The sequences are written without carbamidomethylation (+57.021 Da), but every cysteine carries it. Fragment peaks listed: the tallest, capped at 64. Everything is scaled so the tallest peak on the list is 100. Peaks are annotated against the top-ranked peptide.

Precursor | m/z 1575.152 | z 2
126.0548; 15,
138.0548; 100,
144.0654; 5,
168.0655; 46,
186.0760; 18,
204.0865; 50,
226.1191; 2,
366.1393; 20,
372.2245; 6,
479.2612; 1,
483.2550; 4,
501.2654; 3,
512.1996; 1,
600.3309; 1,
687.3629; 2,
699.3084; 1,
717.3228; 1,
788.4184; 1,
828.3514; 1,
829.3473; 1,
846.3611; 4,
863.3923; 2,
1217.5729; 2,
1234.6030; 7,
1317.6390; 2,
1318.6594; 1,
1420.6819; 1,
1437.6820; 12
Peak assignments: HexNAc fragment (138.05); HexNAc fragment (144.07); HexNAc-2H2O (168.07); HexNAc-H2O (186.08); HexNAc (204.09); int. PQ (226.12); HexHexNAc (366.14); y3 (372.22); y4-H2O (483.26); y4 (501.27); HexHexNAcFuc (512.20); y5 (600.33); y6 (687.36); b7-NH3 (717.32); y7 (788.42); b8-NH3 (846.36); b8 (863.39); Y0 (1234.60); Y1 (1437.68)
Peptide: FANNTSVEPQK carrying about 1915 Da of N-glycan of unsettled composition, 90%
Precursor neutral mass: 3148.289 Da

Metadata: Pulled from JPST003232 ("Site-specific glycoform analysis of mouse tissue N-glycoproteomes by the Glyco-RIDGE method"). Source organism: Mus musculus. The study maps site-specific N-glycoforms across six mouse tissues (kidney, liver, pancreas, spleen, stomach, testis) to compare glycan heterogeneity between tissues. It uses an MS1-based glycopeptide detection method (Glyco-RIDGE). Glycopeptides were desialylated and some were fractionated on reversed-phase (ODS) before LC-MS. Recorded for this sample: material: pancreas. Protease: trypsin. The peptides were measured on LTQ Orbitrap Velos.